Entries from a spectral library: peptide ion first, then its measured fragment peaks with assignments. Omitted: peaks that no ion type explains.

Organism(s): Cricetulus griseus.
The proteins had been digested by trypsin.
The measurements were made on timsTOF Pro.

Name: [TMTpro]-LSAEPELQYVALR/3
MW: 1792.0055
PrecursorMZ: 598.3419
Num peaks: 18
136.077 999 imm(Y)
359.245 103 y(3)
390.304 70 a(1)
418.297 168 b(1)
458.307 147 y(4)
487.324 83 b(2)-H2O
505.329 415 b(2)
576.360 159 b(3)
621.368 355 y(5)
677.417 162 a(4)
705.410 631 b(4)
732.406 160 y(6)-NH3
749.429 502 y(6)
802.447 55 b(5)
862.516 433 y(7)
931.497 55 b(6)
991.556 82 y(8)
1088.620 110 y(9)
Estimated confidence: 99%

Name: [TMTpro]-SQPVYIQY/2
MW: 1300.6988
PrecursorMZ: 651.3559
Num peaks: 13
136.077 999 imm(Y)
292.131 64 y(2)-H2O
293.117 25 y(2)-NH3
305.215 70 intact tag
392.248 79 b(1)
492.308 61 a(2)
502.293 27 b(2)-H2O
520.305 681 b(2)
617.359 89 b(3)
688.429 117 a(4)
716.424 449 b(4)
851.493 80 a(5)
879.490 206 b(5)
Estimated confidence: 95%